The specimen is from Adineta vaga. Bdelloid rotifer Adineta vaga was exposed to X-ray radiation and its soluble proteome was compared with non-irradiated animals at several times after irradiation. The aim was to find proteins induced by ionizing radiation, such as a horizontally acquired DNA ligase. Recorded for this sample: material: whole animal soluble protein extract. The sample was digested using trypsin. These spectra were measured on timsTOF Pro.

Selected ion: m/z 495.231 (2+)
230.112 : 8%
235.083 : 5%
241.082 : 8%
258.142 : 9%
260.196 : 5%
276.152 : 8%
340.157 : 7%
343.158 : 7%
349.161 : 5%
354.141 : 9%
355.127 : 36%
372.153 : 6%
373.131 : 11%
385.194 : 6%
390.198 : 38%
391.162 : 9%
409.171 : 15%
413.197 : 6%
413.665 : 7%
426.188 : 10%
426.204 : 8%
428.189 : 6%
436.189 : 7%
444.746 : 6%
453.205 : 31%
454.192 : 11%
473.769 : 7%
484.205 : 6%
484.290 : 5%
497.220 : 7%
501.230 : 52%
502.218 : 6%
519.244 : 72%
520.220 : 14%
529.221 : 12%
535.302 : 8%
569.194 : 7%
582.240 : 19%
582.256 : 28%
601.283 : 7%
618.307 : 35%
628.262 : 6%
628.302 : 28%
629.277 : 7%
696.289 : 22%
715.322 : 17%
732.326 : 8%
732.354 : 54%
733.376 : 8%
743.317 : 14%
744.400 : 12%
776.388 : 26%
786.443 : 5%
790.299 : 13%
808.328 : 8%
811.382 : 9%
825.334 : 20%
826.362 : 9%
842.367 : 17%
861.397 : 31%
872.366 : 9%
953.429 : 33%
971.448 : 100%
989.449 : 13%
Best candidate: QENVENEK
Match confidence: 0.99
Formula: C39H64N12O18; Calculated monoisotopic mass: 988.4462 Da; Cleavages seen: 6 of 7; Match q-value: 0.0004
Ions assigned:
y4: 519.244
y6: 732.354
y4-18: 501.230
y3: 390.198
b3-17: 355.127
y5: 618.307
b4-18: 453.205
y7: 861.397
b5-18: 582.256
b6-18: 696.289
b7-18: 825.334
y6-17: 715.322
prec: 989.449
b4-17: 454.192
y2-18: 258.142
b3-18: 354.141
b2-17: 241.082
a2: 230.112
y2: 276.152
y5-17: 601.283
b3: 372.153
y4-17: 502.218